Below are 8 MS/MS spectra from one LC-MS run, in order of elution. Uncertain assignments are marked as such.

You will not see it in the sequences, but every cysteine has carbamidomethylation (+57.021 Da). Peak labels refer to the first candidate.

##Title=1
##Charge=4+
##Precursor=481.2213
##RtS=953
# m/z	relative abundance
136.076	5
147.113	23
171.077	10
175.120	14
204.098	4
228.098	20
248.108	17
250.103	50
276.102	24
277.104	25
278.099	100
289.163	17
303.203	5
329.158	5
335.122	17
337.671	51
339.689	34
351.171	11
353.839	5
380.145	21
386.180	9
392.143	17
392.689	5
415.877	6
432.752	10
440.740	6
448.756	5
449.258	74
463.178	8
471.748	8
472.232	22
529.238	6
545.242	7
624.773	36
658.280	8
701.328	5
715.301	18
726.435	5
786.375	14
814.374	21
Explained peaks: no ion series assigned
Ranked matches: no confident match
Seems to contain ions of: NREEEGVK [z=2] - y_1 147.11, y_3 303.20, b_4 529.24, b_5 658.28, b_6 715.30, b_7 814.37

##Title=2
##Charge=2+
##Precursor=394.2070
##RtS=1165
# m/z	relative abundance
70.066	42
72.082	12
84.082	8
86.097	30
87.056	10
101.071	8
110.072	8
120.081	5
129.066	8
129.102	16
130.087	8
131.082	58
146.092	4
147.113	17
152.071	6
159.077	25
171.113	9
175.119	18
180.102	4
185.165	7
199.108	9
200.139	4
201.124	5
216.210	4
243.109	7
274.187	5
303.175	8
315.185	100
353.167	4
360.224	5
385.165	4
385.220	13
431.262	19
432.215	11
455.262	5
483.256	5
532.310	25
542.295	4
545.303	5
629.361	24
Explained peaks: {"y_1 +R": 175.12, "y_3 +GA": 303.18, "y_4 +E": 432.22, "y_5 +I": 545.30, "b_2 +AG": 129.07, "b_3 +N": 243.11, "a_2": 101.07, "imm. L/I": 86.10, "imm. N": 87.06}
Ranked matches:
* AGNIEGAR	moderate, 80%

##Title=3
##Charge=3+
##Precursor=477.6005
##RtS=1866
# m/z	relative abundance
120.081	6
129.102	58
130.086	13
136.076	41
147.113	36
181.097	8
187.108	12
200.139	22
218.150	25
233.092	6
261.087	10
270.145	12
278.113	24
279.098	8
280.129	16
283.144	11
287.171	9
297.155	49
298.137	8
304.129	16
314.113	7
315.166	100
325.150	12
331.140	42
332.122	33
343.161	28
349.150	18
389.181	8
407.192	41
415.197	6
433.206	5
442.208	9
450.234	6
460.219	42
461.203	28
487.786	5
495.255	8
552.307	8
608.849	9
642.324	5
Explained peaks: {"y_9(2+)": 487.79, "y_10(2+) +E": 552.31, "y_11(2+) +I": 608.85, "a_2": 187.11}
Ranked matches:
* DVIEAHRVPAPAR	moderate, 65%
* SKKEAATAAAAAAAAK	very low, 10%
More than one peptide fits the precursor and some of the fragments.

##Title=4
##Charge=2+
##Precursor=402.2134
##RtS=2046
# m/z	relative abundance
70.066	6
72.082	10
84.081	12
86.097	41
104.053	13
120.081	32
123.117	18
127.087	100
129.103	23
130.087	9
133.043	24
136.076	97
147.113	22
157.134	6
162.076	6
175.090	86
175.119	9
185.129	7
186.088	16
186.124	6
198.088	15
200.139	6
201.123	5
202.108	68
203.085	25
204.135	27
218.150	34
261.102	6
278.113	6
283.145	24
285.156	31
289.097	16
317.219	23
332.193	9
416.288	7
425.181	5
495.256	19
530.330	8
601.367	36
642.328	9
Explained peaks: no ion series assigned
Ranked matches: unknown

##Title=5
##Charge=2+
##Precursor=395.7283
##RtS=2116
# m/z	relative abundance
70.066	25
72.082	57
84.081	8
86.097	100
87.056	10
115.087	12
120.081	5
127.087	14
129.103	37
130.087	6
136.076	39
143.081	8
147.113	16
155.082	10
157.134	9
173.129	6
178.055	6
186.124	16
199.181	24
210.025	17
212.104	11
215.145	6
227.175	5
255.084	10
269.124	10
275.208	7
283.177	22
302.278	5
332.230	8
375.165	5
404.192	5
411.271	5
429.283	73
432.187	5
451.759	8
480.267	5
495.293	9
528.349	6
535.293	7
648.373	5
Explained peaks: {"y_1 +K": 147.11, "y_5": 535.29, "y_6 +L": 648.37, "b_2 +AA": 143.08, "y_1-H2O": 129.10, "y_1-NH3": 130.09, "b_6-H2O": 495.29, "a_2": 115.09, "imm. V": 72.08, "imm. K-NH3": 84.08, "imm. L/I": 86.10}
Ranked matches:
* AALASVMK	low, 45%

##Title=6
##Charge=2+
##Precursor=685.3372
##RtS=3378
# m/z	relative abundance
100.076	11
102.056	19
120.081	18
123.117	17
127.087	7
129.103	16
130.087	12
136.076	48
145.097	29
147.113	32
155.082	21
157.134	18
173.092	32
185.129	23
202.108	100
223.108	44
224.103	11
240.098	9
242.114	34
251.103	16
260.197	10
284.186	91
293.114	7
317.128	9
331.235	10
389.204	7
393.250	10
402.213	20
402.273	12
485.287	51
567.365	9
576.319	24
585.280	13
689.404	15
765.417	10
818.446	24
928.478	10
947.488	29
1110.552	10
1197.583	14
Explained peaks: {"y_1 +K": 147.11, "y_10": 1110.55, "y_11 +S": 1197.58, "b_2 +TA": 173.09, "y_1-H2O": 129.10, "y_1-NH3": 130.09, "b_2-H2O": 155.08, "b_3-H2O": 242.11, "a_2": 145.10, "imm. Y": 136.08}
Ranked matches:
* TASASPLM[+15.9949]AYDVK	low, 40%
* TSAASPLM[+15.9949]AYDVK	very low, 20%
Two adjacent residues could be the other way round.

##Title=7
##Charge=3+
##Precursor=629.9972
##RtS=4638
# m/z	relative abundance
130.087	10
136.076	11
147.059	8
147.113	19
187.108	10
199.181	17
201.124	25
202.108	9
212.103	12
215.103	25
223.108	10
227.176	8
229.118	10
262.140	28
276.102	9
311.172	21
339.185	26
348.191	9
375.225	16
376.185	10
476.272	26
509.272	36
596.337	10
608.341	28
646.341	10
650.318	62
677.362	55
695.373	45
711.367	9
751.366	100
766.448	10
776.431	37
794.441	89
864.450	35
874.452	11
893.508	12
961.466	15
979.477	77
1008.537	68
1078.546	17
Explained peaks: no ion series assigned
Ranked matches: no peptide assigned

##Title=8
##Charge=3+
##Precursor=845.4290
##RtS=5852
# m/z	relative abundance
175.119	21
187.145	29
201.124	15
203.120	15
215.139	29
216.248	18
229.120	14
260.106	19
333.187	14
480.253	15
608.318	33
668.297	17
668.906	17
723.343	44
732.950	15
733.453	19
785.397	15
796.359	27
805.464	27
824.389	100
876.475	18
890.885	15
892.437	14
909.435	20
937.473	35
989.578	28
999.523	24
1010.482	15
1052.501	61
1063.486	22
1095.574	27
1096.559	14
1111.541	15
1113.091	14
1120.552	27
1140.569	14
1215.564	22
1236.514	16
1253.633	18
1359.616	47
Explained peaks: no ion series assigned
Ranked matches: unidentified

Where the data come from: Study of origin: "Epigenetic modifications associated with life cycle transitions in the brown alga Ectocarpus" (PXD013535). Sample source (organism): Ectocarpus siliculosus. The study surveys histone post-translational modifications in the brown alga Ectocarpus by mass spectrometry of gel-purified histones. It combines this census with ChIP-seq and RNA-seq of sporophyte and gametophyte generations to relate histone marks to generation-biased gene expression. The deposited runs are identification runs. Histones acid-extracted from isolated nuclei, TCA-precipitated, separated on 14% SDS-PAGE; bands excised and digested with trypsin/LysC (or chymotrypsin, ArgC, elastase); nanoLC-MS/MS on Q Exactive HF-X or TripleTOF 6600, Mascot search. Sample details: strain: Ec32; material: histones from isolated nuclei; extract: acid-extracted histones, SDS-PAGE gel band, protease digest. Digestion of the proteins employed trypsin. MS instrument: Q Exactive HF-X | fragmentation: HCD.